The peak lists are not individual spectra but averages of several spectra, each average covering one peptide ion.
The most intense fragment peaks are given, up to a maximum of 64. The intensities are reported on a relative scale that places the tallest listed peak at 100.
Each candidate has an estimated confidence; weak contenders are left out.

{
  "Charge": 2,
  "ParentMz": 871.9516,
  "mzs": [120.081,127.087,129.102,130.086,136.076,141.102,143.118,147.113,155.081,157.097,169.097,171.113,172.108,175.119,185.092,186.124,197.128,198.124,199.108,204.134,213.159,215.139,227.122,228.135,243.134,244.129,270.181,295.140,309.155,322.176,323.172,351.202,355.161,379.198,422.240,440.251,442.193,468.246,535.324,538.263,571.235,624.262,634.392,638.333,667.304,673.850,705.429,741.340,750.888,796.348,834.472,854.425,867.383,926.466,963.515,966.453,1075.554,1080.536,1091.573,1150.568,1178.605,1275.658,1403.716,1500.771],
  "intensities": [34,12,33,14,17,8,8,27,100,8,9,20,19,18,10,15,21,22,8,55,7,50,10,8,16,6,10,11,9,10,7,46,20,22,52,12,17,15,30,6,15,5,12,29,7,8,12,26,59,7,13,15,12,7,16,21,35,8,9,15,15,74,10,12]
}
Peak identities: Imm-F (120.081); internal PG-CO (127.087); y1-H2O (129.102); y1-NH3 (130.086); internal AP-CO (141.102); internal AV-CO (143.118); y1 (147.113); internal PG (155.081); internal PS-CO (157.097); internal AP (169.097); internal AV (171.113); internal PS (185.092); y2-H2O (186.124); y2 (204.134); internal VI (213.159); a2 (215.139); b2 (243.134); b3-H2O (322.176); internal PGAP (323.172); y3 (351.202); b4-H2O (379.198); y4 (422.240); a5 (440.251); internal PSQE (442.193); b5 (468.246); y5 (535.324); internal PGAPSQ (538.263); internal PSQEE (571.235); y6 (634.392); y12^2+ (638.333); y13^2+ (673.850); y7 (705.429); y15^2+ (750.888); y8 (834.472); y9 (963.515); y10 (1091.573); y11 (1178.605); y12 (1275.658); y14 (1403.716); y15 (1500.771)
Candidate: ELPGAPSQEEAVIAFGK
How sure: 0.99
Modified residues: none | Monoisotopic mass: 1741.8887 Da | Intensity explained: 73% | Bond coverage: 15 of 16 | Organism: Escherichia coli | Stretches of unproven order: E1-L2

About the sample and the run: Species of origin: Escherichia coli. Fragmentation was done with HCD.